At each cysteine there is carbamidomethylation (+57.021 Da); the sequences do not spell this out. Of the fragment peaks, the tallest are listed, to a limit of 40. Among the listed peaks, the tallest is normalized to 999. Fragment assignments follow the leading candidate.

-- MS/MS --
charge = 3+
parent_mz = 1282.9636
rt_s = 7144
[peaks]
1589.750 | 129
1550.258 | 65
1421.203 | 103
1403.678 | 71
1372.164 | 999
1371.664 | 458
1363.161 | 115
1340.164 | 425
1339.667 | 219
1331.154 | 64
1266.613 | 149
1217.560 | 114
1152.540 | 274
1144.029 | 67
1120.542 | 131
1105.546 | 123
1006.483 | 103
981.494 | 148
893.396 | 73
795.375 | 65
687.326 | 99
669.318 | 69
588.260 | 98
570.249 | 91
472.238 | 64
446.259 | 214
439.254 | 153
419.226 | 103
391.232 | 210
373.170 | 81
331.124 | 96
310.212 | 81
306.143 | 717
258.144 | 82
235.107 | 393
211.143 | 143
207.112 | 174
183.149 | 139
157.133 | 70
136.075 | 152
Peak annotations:
y4	446.26
y8	981.49
y11	1266.61
y12	1403.68
y14	1589.75
y14++	795.38
y20++	1152.54
y24++	1371.66
y25++	1421.20
b2	235.11
b3	306.14
b4	419.23
b9	893.40
b10	1006.48
b11	1105.55
y2-H2O	258.14
y20-CH4SO++	1120.54
y20-NH3++	1144.03
y24-CH4SO++	1339.67
y24-NH3++	1363.16
a2	207.11
a4	391.23
int. PI-CO	183.15
int. PI	211.14
int. LVP	310.21
int. SQD	331.12
int. DSGL	373.17
int. PIVE	439.25
imm(Y)	136.08
y24-CH4SO++ 13C	1340.16
y24++ 13C	1372.16
ID: YAAISQDSGLVPIVEPEIM[Oxidation]LDGEHGIDRTYDVAEK [90%]
Chemical formula: C168H264N42O59S
Monoisotopic mass: 3845.8670 Da
Error: +0.5 ppm
Share of listed intensity explained: 90%
Precursor neutral mass: 3845.869 Da
Order taken from the database: Y1-A2, S5-G9, P12-E15, P16-D21, G22-E23, G25-D27, R28-D31, V32-K35

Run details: The sample: organism: Arabidopsis thaliana; strain: Col-0; material: purified chloroplasts from rosette leaves; time: about 9 weeks after sowing; medium: potting mix, short day (10 h light); extract: PreOmics iST lysis, S-trap tryptic digest. Digestion was done with trypsin. MS instrument: Q Exactive HF | fragmentation: HCD.